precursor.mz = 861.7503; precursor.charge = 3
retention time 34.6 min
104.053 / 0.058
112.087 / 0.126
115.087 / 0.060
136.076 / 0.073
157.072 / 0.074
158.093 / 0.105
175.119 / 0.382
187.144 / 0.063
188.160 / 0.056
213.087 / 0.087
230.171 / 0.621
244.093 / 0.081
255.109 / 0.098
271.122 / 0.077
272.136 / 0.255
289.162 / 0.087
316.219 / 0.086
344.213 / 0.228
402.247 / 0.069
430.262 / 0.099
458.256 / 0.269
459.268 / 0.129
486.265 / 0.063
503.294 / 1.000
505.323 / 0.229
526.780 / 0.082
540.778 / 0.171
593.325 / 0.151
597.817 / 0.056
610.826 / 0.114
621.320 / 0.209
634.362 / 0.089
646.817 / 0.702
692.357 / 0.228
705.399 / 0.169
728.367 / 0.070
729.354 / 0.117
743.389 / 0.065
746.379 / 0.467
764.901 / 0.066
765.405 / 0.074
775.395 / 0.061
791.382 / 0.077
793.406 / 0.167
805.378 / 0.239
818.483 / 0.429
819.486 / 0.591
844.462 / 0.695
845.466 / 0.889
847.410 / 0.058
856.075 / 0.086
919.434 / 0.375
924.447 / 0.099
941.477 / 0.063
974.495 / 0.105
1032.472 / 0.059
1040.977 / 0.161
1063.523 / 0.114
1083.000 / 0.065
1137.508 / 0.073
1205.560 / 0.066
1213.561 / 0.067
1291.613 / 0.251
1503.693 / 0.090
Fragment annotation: 175.119 y1 +R, 289.162 y2 +N, 402.247 y3 +I, 503.294 y4 +T, 746.379 y6 +QD, 974.495 y8 +ID, 1291.613 y11 +STE, 1503.693 y13 +PD, 344.213 b1 +[+229.1629]-N, 458.256 b2 +N, 621.320 b3 +Y, 692.357 b4 +A, 793.406 b5 +T, 924.447 b6 +M, 540.778 b7++ +R, 646.817 b9++ +PD, 805.378 b12++ +STE, 919.434 b14++ +ID, 1040.977 b16++ +QD, 158.093 y1-NH3, 272.136 y2-NH3, 486.265 y4-NH3, 728.367 y6-H2O, 729.354 y6-NH3, 775.395 b5-H2O, 1063.523 b7-NH3, 1032.472 b16-NH3++, 316.219 a1, 430.262 a2, 593.325 a3, 765.405 a5, 856.075 parent-NH3+++, 213.087 internal PD, 244.093 internal DQ, 104.053 M immonium, 112.087 R-NH3 immonium, 136.076 Y immonium, 230.171 tag ion
Interpretation: [+229.1629]-NNYATMRPDSTEIDQDTINR, secure, 99%
Calculated monoisotopic mass: 2582.2234 Da | Intensity explained: 63% | Bonds covered: 14 of 19 | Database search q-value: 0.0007 | Taxon: Mus musculus

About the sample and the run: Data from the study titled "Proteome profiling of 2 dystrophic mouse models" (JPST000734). Sample organism: Mus musculus. The sample: strain: C57BL/6 background; material: tibialis anterior muscle; health: mixed: healthy and Duchenne muscular dystrophy models; multiplexed genotypes: wild type, mdx, mdx52 (3 mice each); fraction: IEF fraction 29. enzyme=trypsin. The fragmentation method was HCD, and the measurements were made on Q Exactive.